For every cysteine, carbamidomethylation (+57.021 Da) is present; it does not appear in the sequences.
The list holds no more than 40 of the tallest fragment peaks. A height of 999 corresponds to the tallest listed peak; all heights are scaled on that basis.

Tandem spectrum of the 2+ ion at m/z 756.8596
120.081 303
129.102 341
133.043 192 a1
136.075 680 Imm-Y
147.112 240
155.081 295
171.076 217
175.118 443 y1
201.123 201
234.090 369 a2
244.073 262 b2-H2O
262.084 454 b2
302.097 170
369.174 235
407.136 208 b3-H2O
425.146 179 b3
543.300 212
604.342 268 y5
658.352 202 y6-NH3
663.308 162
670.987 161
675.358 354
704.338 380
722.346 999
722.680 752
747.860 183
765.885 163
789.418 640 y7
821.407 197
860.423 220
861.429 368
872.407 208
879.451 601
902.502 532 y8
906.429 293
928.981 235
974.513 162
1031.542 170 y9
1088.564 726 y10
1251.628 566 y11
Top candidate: CTYGELNASQLTR (prob. 99%)
Chemical formula: C62H101N19O23S | Monoisotopic mass: 1511.7038 Da | Mass error: +0.5 ppm | Share of listed intensity explained: 43% | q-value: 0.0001

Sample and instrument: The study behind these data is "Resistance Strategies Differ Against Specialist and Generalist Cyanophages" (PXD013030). Sample details: organism: Synechococcus; treatment: cyanophage infection. Proteolytic enzyme: trypsin. Note that the data were acquired on Q Exactive with HCD fragmentation.